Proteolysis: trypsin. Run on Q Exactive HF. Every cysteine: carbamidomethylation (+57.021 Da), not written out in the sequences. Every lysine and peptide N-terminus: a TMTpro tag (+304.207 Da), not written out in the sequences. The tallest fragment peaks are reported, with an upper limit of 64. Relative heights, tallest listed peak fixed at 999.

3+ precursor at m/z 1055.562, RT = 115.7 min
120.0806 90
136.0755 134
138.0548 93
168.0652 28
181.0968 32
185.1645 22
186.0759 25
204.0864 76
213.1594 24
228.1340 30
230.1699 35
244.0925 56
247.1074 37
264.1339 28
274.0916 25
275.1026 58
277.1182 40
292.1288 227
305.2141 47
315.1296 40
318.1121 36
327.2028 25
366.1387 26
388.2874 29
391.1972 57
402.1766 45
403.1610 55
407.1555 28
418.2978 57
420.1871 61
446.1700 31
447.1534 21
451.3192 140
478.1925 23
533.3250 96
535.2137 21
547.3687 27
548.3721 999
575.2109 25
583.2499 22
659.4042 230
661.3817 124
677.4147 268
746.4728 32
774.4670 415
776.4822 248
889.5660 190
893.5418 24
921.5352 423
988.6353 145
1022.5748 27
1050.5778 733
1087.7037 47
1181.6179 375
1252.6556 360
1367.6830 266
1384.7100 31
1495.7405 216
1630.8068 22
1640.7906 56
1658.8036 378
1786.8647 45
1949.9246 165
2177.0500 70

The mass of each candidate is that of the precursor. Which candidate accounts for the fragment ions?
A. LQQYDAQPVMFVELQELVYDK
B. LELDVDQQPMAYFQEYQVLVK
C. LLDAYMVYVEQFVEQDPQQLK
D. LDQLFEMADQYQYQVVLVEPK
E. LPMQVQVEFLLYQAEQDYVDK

Selected: D, LDQLFEMADQYQYQVVLVEPK. How many b and y ions match? 2 for A, 2 for B, 2 for C, 21 for D and 2 for E.

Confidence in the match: 99%
Labelled peaks: y1 451.32; y2 548.37; y3 677.41; y4 776.48; y5 889.57; y6 988.64; y7 1087.70; b1 418.30; b2 533.33; b3 661.38; b4 774.47; b5 921.54; b6 1050.58; b7 1181.62; b8 1252.66; b9 1367.68; b10 1495.74; b11 1658.80; b12 1786.86; b13 1949.92; b15 2177.05; y3-H2O 659.40; b11-H2O 1640.79; a4 746.47; a5 893.54; a11 1630.81; int VL-CO 185.16; int VL 213.16; int QV 228.13; int DQ 244.09; int QY-CO 264.13; int FE 277.12; int QY 292.13; int ADQ 315.13; int MAD 318.11; int QVV 327.20; int YQV 391.20; int DQY 407.16; int QYQ 420.19; int MADQ 446.17; int EMAD 447.15; int ADQY 478.19; int DQYQ 535.21; int QYQY 583.25; immonium F 120.08; immonium Y 136.08; intact tag 305.21